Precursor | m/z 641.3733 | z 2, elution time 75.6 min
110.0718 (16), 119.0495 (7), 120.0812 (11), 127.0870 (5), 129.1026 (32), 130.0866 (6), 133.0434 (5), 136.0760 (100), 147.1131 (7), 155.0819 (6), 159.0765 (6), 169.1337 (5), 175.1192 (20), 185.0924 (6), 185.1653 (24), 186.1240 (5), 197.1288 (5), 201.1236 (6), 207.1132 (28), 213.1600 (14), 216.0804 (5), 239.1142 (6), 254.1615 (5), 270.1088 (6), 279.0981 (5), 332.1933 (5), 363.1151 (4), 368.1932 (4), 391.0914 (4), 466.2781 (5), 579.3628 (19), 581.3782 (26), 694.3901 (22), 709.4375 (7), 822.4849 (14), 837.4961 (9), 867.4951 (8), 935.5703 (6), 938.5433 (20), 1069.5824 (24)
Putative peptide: VLMTQQPRPVL
Match probability: 0.99
Close rivals: none in contention
Formula: C57H100N16O15S
Theoretical neutral mass: 1280.7275 Da
Precursor error: +3.6 ppm
Explained intensity: 24%
Bonds covered: 5 of 10
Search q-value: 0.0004
Protein's organism: Mus musculus
Order not fixed by the main ion series: V1-L2, P7-L11
Peak identities: 581.38 y5; 709.44 y6; 837.50 y7; 938.54 y8; 1069.58 y9; 213.16 b2; 185.17 a2
Likely co-fragmented peptide: AYDATTHFETTC(+57.02)DDIKDIYKR [z=4] - 175.12 y1; 466.28 y3; 579.36 y4; 694.39 y5; 822.48 y6; 935.57 y7

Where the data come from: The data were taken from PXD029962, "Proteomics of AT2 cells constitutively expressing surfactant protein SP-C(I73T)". The sample was obtained from Mus musculus. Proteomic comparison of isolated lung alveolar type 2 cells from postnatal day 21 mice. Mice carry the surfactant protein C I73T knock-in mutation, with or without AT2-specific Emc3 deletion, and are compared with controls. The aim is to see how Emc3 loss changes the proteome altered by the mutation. Experimental condition: strain: C57BL/6J; material: isolated lung alveolar type 2 cells; genotype: wild type (WT/CreERT). The proteins were cleaved with trypsin. Peptides were fragmented with HCD and the spectra were recorded on Q Exactive HF.